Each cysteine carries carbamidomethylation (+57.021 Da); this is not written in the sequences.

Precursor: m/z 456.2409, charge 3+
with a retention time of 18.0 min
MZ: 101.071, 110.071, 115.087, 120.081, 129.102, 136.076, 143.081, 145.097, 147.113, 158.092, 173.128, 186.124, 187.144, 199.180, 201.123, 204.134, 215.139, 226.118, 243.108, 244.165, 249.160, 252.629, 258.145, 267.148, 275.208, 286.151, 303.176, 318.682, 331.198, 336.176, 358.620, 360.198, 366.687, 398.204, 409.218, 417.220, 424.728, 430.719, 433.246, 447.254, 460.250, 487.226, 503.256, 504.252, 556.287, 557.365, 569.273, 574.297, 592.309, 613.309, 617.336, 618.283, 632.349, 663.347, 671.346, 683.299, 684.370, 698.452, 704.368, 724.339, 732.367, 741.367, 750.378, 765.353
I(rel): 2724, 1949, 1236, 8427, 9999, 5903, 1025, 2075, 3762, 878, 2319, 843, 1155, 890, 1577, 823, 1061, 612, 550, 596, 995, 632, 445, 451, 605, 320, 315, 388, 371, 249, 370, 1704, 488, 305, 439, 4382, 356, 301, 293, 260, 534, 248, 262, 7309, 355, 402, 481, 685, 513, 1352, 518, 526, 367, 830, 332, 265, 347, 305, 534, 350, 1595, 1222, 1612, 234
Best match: KAAFSSASISGGAGR (confidence 0.99)
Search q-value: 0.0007
From protein: Keratin 4 (KRT4, A0A452G800)
Residues: 27-41
Observed mass: 1365.701 Da
Fragment annotation:
- imm F, 120.081
- y1-17, 158.092
- internal GGAG, 243.108
- y6^2, 252.629
- internal ISG, 258.145
- y3-17, 286.151
- y3, 303.176
- y4, 360.198
- b8-18^2, 366.687
- y5, 417.220
- y6-17, 487.226
- y6, 504.252
- b6-18, 574.297
- b6, 592.309
- y7, 617.336
- b7, 663.347
- y8, 704.368
- b8-18, 732.367
- b8, 750.378

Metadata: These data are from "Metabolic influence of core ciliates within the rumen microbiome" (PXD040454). Species: Capra hircus. The sample: material: rumen fluid. Protease used: trypsin. Note that the instrument was Q Exactive HF.